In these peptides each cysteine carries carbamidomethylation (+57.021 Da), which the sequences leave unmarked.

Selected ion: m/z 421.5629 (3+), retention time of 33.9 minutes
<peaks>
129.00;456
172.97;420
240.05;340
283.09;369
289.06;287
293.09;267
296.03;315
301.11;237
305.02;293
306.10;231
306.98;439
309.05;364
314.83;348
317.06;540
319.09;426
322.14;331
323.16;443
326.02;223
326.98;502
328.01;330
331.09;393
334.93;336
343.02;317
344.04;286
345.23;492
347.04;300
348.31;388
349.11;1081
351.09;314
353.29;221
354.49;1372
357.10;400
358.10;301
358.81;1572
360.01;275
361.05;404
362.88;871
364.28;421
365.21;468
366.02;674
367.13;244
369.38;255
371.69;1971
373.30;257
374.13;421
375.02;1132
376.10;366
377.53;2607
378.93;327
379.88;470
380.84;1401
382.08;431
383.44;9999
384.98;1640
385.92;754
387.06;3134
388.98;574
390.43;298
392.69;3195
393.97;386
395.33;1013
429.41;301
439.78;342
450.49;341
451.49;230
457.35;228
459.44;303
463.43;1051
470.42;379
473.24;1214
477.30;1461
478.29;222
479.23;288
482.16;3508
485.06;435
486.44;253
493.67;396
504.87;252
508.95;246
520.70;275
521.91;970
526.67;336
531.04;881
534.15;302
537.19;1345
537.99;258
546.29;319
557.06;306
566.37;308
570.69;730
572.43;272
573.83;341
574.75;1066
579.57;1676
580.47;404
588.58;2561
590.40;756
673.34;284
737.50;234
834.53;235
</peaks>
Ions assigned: 383.44 y10³⁺; 482.16 y8²⁺; 579.57 b10²⁺; 384.98 b7-H2O²⁺; 477.30 y4; 349.11 y3; 574.75 y10²⁺; 521.91 b9²⁺; 590.40 y5; 673.34 b6; 301.11 b3; 834.53 y7; 737.50 y6; 478.29 y4+i
Best hit: DGQKPFLKKDS (confidence 99%)
PTMs: none
Elemental formula: C56H91N15O18
Calculated monoisotopic mass: 1261.6667 Da
Matched intensity: 31%
Backbone bonds with an ion: 9 of 10
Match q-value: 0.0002
Observed mass: 1261.667 Da
Residues whose order the peaks leave open: G2-Q3

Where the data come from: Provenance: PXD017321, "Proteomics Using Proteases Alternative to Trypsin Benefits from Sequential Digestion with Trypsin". Sample: Schizosaccharomyces pombe OY26. Conditions of this sample: strain: oy26; material: whole cell lysate; extract: in-gel digest with AspN. Digestion of the proteins employed Asp-N. The instrument in this experiment was LTQ Orbitrap Elite; ions were fragmented by CID. Fragment tolerance: 0.5 m/z.